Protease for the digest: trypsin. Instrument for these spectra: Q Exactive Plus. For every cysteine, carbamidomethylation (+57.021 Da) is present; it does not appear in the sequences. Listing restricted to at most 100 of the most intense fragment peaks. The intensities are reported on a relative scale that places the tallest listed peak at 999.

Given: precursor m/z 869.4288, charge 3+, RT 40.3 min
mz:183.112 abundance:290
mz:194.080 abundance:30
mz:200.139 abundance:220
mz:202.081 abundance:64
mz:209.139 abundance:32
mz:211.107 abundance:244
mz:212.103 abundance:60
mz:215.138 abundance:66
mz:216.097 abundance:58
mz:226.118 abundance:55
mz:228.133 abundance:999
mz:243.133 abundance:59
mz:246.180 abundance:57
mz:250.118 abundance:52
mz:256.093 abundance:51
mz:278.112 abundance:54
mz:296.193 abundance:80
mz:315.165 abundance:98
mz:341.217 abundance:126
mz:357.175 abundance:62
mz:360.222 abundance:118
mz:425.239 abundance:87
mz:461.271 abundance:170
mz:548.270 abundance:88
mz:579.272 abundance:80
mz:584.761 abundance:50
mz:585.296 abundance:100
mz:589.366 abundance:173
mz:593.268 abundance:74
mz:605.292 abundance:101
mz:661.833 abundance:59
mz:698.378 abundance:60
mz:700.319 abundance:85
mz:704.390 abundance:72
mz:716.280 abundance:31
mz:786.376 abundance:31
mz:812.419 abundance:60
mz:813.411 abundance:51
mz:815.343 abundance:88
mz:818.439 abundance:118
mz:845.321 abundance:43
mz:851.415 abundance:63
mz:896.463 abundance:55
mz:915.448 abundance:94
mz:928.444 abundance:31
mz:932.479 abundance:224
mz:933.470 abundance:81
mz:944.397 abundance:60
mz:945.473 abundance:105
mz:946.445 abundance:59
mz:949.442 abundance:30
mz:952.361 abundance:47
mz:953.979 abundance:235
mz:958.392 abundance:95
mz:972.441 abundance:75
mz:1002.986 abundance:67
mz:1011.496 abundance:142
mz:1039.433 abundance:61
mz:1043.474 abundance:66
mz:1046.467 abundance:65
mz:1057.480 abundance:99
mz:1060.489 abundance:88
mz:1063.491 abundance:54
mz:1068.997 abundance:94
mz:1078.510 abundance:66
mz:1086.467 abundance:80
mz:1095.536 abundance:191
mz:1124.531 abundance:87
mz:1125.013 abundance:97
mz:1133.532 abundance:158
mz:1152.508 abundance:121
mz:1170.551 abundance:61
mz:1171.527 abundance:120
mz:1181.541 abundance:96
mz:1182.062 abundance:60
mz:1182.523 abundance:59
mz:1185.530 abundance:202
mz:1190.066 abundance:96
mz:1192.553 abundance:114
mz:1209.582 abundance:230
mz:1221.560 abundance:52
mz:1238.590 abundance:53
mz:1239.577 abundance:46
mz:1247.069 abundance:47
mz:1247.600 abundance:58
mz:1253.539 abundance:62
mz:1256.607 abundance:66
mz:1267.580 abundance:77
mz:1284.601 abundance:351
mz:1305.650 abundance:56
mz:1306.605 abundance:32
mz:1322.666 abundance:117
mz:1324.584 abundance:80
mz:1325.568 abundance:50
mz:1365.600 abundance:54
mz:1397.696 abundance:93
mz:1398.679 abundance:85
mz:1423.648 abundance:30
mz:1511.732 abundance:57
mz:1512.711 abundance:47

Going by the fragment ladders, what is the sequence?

The precursor appears at m/z 869.4288 with charge 3+; its neutral mass is 2605.265 Da.

y ions in order from the C-terminus, measured from water plus a proton (19.018):
y2 246.180: +227.162 = possibly K + V (order not shown)
y3 360.222: +114.042 = N
y4 461.271: +101.049 = T
y5 589.366: +128.095 = K
y6 704.390: +115.024 = D
y7 818.439: +114.049 = N
y8 932.479: +114.040 = N
y9 1095.536: +163.057 = Y
y10 1209.582: +114.046 = N
y11 1322.666: +113.084 = L/I
From the final y ion to the whole peptide (MH+): 1283.61 = a gap that this step does not resolve

b series, read from the N-terminus, starting from a proton (1.007):
b2 228.133: +227.126 = possibly A + R, or L/I + N, or Q + V (order not shown)
b3 341.217: +113.084 = L/I
b5 585.296: +244.079 = possibly D + E, or M(+15.99) + P (order not shown)
b6 700.319: +115.023 = perhaps D
b7 815.343: +115.024 = D
b9 1086.467: +271.124 = possibly D + R (order not shown)
b10 1185.530: +99.063 = V
b11 1284.601: +99.071 = V
b12 1397.696: +113.095 = L/I
b13 1511.732: +114.036 = N

These steps get as far as [227.126 Da]L[244.079 Da][115.023 Da]D[271.124 Da]VVLNYNNDKTN[227.162 Da], leaving the gaps open. L stands for leucine or isoleucine, which have the same mass.

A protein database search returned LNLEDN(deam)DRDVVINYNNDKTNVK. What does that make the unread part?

Gap 227.126 -> LN (227.127)
Gap 244.079 -> ED (244.070)
Gap 115.023 -> N(deam) (115.027)
Gap 271.124 -> RD (271.128)
Gap 227.162 -> VK (227.163)
Total: 2605.262 Da calculated, 2605.265 Da from the precursor.

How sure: 99%
Ions assigned: 228.133 = b2 | 1284.601 = b11 | 211.107 = b2-NH3 | 953.979 = y16++ | 1209.582 = y10 | 932.479 = y8 | 200.139 = a2 | 1185.530 = b10 | 1095.536 = y9 | 589.366 = y5 | 461.271 = y4 | 1133.532 = y19++ | 1011.496 = y17++ | 341.217 = b3 | 360.222 = y3 | 818.439 = y7 | 1322.666 = y11 | 1192.553 = y10-NH3 | 945.473 = y16-NH3++ | 605.292 = y10++ | 585.296 = b5 | 315.165 = internal TNV | 1125.013 = y19-NH3++ | 1181.541 = y20-NH3++ | 1190.066 = y20++ | 915.448 = y8-NH3 | 1068.997 = y18++ | 1397.696 = b12 | 815.343 = b7 | 548.270 = y9++ | 1060.489 = y18-NH3++ | 1124.531 = y19-H2O++ | 700.319 = b6 | 1086.467 = b9 | 1267.580 = b11-NH3 | 593.268 = b10++ | 704.390 = y6 | 1002.986 = y17-NH3++ | 1256.607 = a11 | 215.138 = internal LE-CO | 1078.510 = y9-NH3 | 357.175 = internal NLE | 243.133 = internal LE | 661.833 = y11++ | 216.097 = internal TN | 246.180 = y2 | 1511.732 = b13 | 1305.650 = y11-NH3 | 896.463 = y15++ | 278.112 = internal NY | 1238.590 = y21-NH3++ | 1221.560 = b21-H2O++ | 250.118 = internal NY-CO | 584.761 = b10-NH3++